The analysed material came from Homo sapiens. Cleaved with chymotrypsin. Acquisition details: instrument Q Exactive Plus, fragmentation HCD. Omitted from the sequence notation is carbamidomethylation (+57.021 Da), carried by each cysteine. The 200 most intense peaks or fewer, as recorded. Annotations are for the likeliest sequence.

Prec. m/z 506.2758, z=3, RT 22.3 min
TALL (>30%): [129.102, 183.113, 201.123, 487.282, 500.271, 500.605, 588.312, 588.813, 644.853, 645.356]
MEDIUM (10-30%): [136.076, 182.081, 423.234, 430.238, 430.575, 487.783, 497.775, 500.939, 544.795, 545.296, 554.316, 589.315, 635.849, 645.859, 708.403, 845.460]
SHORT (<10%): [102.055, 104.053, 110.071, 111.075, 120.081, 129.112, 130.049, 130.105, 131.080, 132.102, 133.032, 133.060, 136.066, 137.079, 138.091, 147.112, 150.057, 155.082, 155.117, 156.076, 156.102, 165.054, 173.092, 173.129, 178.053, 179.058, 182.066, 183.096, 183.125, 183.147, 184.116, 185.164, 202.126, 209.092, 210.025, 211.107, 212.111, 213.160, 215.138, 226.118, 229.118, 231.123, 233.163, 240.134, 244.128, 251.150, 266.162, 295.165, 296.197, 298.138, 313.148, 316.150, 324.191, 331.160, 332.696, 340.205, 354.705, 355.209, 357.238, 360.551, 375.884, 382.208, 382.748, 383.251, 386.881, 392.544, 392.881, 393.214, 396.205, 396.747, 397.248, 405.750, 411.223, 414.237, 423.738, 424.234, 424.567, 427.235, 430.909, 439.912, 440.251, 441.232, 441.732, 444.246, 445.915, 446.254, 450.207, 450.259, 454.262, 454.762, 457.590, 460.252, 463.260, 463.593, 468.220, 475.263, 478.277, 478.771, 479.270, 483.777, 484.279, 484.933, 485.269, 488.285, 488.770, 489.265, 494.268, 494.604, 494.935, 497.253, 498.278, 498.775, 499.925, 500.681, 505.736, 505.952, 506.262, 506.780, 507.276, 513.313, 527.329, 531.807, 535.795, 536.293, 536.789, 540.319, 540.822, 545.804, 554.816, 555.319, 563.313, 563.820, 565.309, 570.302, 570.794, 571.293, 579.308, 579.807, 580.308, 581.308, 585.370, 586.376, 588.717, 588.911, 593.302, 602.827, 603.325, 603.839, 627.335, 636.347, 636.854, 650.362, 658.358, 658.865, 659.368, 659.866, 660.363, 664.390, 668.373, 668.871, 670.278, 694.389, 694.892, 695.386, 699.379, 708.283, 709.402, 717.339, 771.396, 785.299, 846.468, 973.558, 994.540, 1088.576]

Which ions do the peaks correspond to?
[(182.081, "y1 +Y"), (295.165, "y2 +I"), (580.308, "y4 +RE"), (708.403, "y5 +K"), (354.705, "y5²⁺"), (845.460, "y6 +H"), (423.234, "y6²⁺"), (973.558, "y7 +K"), (487.282, "y7²⁺"), (1088.576, "y8 +D"), (544.795, "y8²⁺"), (588.312, "y9²⁺ +S"), (392.544, "y9³⁺"), (644.853, "y10²⁺ +L"), (430.238, "y10³⁺"), (694.389, "y11²⁺ +V"), (463.260, "y11³⁺"), (229.118, "b2 +EV"), (668.373, "b11²⁺"), (478.277, "y7-H2O²⁺"), (478.771, "y7-NH3²⁺"), (535.795, "y8-H2O²⁺"), (579.308, "y9-H2O²⁺"), (635.849, "y10-H2O²⁺"), (211.107, "b2-H2O"), (324.191, "b3-H2O"), (411.223, "b4-H2O"), (396.205, "b7-H2O²⁺"), (460.252, "b8-H2O²⁺"), (602.827, "b10-H2O²⁺"), (659.368, "b11-H2O²⁺"), (102.055, "a1"), (201.123, "a2"), (500.271, "p-H2O³⁺"), (185.164, "internal-VL-CO"), (213.160, "internal-VL"), (244.128, "internal-DK"), (266.162, "internal-KH"), (298.138, "internal-LSD-H2O"), (313.148, "internal-SDK-H2O"), (316.150, "internal-LSD"), (331.160, "internal-SDK"), (444.246, "internal-LSDK"), (468.220, "internal-SDKH"), (527.329, "internal-KREI"), (110.071, "immonium H"), (129.112, "immonium R"), (136.076, "immonium Y"), (111.075, "immonium H M+1"), (137.079, "immonium Y M+1"), (202.126, "a2 M+1"), (212.111, "b2-H2O M+1"), (355.209, "y5²⁺ M+1"), (392.881, "y9³⁺ M+1"), (393.214, "y9³⁺ M+2"), (423.738, "y6²⁺ M+1"), (430.575, "y10³⁺ M+1"), (430.909, "y10³⁺ M+2"), (463.593, "y11³⁺ M+1"), (479.270, "y7-NH3²⁺ M+1"), (487.783, "y7²⁺ M+1"), (488.285, "y7²⁺ M+2"), (500.605, "p-H2O³⁺ M+1"), (500.939, "p-H2O³⁺ M+2"), (536.293, "y8-H2O²⁺ M+1"), (545.296, "y8²⁺ M+1"), (579.807, "y9-H2O²⁺ M+1"), (581.308, "y4 M+1"), (588.813, "y9²⁺ M+1"), (589.315, "y9²⁺ M+2"), (603.325, "b10-H2O²⁺ M+1"), (636.347, "y10-H2O²⁺ M+1"), (636.854, "y10-H2O²⁺ M+2"), (645.356, "y10²⁺ M+1"), (645.859, "y10²⁺ M+2"), (659.866, "b11-H2O²⁺ M+1"), (660.363, "b11-H2O²⁺ M+2"), (668.871, "b11²⁺ M+1"), (694.892, "y11²⁺ M+1"), (709.402, "y5 M+1"), (846.468, "y6 M+1")]

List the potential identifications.
EVLSDKHKREIY 99%